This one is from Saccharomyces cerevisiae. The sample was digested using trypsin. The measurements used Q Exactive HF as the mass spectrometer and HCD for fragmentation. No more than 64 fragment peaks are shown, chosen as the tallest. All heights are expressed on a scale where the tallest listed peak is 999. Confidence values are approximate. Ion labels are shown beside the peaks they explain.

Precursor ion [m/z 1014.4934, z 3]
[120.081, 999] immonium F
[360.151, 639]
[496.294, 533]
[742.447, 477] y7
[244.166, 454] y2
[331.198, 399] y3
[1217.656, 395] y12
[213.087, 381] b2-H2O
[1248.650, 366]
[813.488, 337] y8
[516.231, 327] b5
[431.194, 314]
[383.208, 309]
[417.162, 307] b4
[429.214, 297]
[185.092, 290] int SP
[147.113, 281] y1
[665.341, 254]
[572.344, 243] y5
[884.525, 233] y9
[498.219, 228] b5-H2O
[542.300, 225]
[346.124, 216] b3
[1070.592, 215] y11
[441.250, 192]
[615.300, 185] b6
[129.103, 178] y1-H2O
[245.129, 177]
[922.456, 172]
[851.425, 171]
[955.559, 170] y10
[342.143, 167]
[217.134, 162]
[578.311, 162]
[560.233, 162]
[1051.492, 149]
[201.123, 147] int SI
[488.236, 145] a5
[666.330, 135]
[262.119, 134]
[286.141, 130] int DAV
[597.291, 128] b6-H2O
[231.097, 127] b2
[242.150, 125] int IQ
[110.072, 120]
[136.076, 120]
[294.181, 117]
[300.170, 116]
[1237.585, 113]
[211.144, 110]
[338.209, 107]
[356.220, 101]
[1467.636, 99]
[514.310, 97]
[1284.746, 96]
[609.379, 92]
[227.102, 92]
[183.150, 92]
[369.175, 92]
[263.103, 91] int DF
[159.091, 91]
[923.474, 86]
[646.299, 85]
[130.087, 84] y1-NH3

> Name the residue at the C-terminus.
That is lysine (K).

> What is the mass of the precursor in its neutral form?
The calculation (m/z − 1.00728) × 3 returns 3040.458 Da.

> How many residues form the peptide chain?
The peptide is 30 residues long.

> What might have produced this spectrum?
TEDAVVSSDFLGDSNSSIFDAAAGIQLSPK (prob. 0.99)